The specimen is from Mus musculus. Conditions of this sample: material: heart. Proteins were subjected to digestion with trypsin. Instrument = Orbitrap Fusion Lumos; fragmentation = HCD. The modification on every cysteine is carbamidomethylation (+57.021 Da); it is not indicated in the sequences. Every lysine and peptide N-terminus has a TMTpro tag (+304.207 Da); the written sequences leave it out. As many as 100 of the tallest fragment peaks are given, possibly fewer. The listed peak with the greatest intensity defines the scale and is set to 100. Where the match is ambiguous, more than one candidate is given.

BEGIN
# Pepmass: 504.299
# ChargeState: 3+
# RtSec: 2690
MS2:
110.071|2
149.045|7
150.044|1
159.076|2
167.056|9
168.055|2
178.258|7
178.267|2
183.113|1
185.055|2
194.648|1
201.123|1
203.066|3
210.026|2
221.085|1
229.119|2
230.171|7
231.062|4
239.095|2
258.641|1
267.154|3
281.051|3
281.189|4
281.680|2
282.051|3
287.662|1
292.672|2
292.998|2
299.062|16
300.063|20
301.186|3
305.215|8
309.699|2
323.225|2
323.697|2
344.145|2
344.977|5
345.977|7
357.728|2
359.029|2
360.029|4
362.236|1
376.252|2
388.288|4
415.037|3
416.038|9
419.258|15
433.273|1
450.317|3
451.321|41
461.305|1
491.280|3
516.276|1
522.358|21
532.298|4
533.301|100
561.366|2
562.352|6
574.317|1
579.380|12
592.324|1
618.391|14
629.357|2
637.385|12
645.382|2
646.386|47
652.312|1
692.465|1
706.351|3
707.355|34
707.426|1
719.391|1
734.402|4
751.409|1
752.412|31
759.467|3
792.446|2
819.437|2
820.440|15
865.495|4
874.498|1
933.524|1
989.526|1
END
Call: NNLIDDAK (confidence 99%)
Mods: only the fixed ones; Chemical formula: C53[13C]14H113N13[15N]4O21; Bonds covered: 7 of 7; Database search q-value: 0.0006; Observed mass: 1509.875 Da
What each peak is: y1 451.321 | y2 522.358 | y3 637.385 | y4 752.412 | y5 865.495 | b1 419.258 | b2 533.301 | b3 646.386 | b4 759.467 | b5 874.498 | b6 989.526 | y4-H2O 734.402 | b2-NH3 516.276 | b3-NH3 629.357 | a3 618.391 | int. ID-CO 201.123 | int. DD-CO 203.066 | int. ID 229.119 | int. DD 231.062 | int. IDD 344.145 | tag ion 305.215
Likely interfering peptide: GETDLIQK, 3+, precursor 504.64. Ions: b2 491.280 | y2 579.380 | b3 592.324 | y3 692.465 | b4 707.355 | b5 820.440 | b6 933.524